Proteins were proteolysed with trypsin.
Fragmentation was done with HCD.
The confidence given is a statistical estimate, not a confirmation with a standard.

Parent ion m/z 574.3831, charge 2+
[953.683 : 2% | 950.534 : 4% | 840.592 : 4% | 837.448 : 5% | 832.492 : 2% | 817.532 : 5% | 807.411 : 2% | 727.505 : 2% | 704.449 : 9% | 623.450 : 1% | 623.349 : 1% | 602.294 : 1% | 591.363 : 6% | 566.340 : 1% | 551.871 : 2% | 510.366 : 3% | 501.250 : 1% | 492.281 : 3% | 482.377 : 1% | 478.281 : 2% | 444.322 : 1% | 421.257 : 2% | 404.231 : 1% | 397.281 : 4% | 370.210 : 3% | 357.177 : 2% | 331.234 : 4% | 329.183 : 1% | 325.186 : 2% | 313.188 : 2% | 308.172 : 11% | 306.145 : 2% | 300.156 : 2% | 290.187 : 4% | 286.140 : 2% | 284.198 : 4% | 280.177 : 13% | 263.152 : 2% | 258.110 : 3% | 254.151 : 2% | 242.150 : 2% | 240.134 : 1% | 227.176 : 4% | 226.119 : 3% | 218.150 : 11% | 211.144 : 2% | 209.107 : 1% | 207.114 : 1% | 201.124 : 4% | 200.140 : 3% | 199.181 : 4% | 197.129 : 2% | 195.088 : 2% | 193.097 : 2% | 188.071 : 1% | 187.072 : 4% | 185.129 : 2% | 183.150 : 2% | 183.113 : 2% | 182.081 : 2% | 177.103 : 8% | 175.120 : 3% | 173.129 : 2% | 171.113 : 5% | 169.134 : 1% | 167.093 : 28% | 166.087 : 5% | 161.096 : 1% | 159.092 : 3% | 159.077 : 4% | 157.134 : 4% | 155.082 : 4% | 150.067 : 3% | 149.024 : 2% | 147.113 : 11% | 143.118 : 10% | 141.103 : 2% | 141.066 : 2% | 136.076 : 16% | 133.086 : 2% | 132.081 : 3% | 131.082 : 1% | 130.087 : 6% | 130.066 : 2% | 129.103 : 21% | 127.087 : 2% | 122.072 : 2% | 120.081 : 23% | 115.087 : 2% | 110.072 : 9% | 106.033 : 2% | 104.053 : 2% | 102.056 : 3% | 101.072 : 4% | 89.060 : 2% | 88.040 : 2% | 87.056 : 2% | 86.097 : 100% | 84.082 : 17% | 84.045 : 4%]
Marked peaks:
y1+: 147.113
y2+: 218.150
y3+: 331.234
y4+: 444.322
y7+: 727.505
y8+: 840.592
y9+: 953.683
b1+: 195.088
b2+: 308.172
b3+: 421.257
b4+: 478.281
b5+: 591.363
b6+: 704.449
b7+: 817.532
y1-H2O+: 129.103
y1-NH3+: 130.087
y2-H2O+: 200.140
y2-NH3+: 201.124
a1+: 167.093
a2+: 280.177
LG-CO internal: 143.118
IA-CO internal: 157.134
LG internal: 171.113
IA internal: 185.129
LL-CO internal: 199.181
LL internal: 227.176
LLG internal: 284.198
LLGL internal: 397.281
imm K-NH3: 84.082
imm L/I: 86.097
imm H: 110.072
Possible sequences:
1. (cam)-HLLGLLLIAK, 0.85
2. H(cam)LLGLLLIAK, 0.05
Same sequence; the site is what is uncertain.
PTMs: carbamidomethylation on the N-terminus; Molecular formula: C55H98N14O12; Mass error: +2.4 ppm; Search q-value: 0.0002